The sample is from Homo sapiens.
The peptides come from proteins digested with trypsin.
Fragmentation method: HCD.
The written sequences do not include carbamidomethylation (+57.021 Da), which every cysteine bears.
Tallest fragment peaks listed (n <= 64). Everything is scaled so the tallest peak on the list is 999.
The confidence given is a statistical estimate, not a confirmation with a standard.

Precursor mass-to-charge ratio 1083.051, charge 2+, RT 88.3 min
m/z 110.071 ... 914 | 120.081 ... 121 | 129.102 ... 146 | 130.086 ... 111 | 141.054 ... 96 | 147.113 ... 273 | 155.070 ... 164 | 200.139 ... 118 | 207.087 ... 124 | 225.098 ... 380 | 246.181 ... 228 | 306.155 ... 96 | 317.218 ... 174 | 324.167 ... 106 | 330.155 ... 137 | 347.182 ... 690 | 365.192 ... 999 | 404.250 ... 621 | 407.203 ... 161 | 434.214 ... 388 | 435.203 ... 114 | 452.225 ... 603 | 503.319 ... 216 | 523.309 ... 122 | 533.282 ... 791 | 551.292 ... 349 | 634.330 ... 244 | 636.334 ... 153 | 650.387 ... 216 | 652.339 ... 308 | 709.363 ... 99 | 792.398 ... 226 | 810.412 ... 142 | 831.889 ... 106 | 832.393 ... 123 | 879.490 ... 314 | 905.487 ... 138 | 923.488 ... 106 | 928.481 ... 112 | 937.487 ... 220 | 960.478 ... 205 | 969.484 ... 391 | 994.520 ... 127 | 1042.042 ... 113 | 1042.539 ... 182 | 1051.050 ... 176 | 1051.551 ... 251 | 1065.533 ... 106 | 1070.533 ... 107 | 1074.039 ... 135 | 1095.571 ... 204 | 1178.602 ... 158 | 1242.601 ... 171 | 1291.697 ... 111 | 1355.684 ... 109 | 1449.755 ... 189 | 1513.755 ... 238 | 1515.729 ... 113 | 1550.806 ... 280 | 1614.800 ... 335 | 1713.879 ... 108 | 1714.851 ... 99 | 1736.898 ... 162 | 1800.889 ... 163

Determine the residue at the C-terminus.
That is lysine (K).

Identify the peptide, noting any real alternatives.
NLHSVTGTLM[Oxidation]TDTQFVSAVK (99%)

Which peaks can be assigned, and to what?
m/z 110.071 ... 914 [H immonium] | 120.081 ... 121 [F immonium] | 129.102 ... 146 [y1-H2O] | 130.086 ... 111 [y1-NH3] | 141.054 ... 96 [?] | 147.113 ... 273 [y1] | 155.070 ... 164 [?] | 200.139 ... 118 [a2] | 207.087 ... 124 [int. HS-H2O] | 225.098 ... 380 [int. HS] | 246.181 ... 228 [y2] | 306.155 ... 96 [int. HSV-H2O] | 317.218 ... 174 [y3] | 324.167 ... 106 [int. HSV] | 330.155 ... 137 [?] | 347.182 ... 690 [b3-H2O] | 365.192 ... 999 [b3] | 404.250 ... 621 [y4] | 407.203 ... 161 [?] | 434.214 ... 388 [b4-H2O] | 435.203 ... 114 [b4-NH3] | 452.225 ... 603 [b4] | 503.319 ... 216 [y5] | 523.309 ... 122 [?] | 533.282 ... 791 [b5-H2O] | 551.292 ... 349 [b5] | 634.330 ... 244 [b6-H2O] | 636.334 ... 153 [?] | 650.387 ... 216 [y6] | 652.339 ... 308 [b6] | 709.363 ... 99 [b7] | 792.398 ... 226 [b8-H2O] | 810.412 ... 142 [b8] | 831.889 ... 106 [b15++] | 832.393 ... 123 [b15++ 13C] | 879.490 ... 314 [y8] | 905.487 ... 138 [b9-H2O] | 923.488 ... 106 [b9] | 928.481 ... 112 [?] | 937.487 ... 220 [y18-CH4SO++] | 960.478 ... 205 [?] | 969.484 ... 391 [y18++] | 994.520 ... 127 [y9] | 1042.042 ... 113 [?] | 1042.539 ... 182 [a10] | 1051.050 ... 176 [precursor-CH4SO++] | 1051.551 ... 251 [precursor-CH4SO++ 13C] | 1065.533 ... 106 [?] | 1070.533 ... 107 [b10] | 1074.039 ... 135 [precursor-H2O++] | 1095.571 ... 204 [y10] | 1178.602 ... 158 [y11-CH4SO] | 1242.601 ... 171 [y11] | 1291.697 ... 111 [?] | 1355.684 ... 109 [y12] | 1449.755 ... 189 [y14-CH4SO] | 1513.755 ... 238 [y14] | 1515.729 ... 113 [?] | 1550.806 ... 280 [y15-CH4SO] | 1614.800 ... 335 [y15] | 1713.879 ... 108 [y16] | 1714.851 ... 99 [?] | 1736.898 ... 162 [y17-CH4SO] | 1800.889 ... 163 [y17]

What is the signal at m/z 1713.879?
m/z 1713.879 is y16: the last 16 residues (VTGTLMTDTQFVSAVK), charge 1+.

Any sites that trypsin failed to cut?
No missed sites.

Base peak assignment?
It is b3 at m/z 365.192: the first 3 residues (NLH), charge 1+.

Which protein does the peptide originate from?
A-kinase anchor protein 3 (AKAP3, O75969), residues 340 to 359.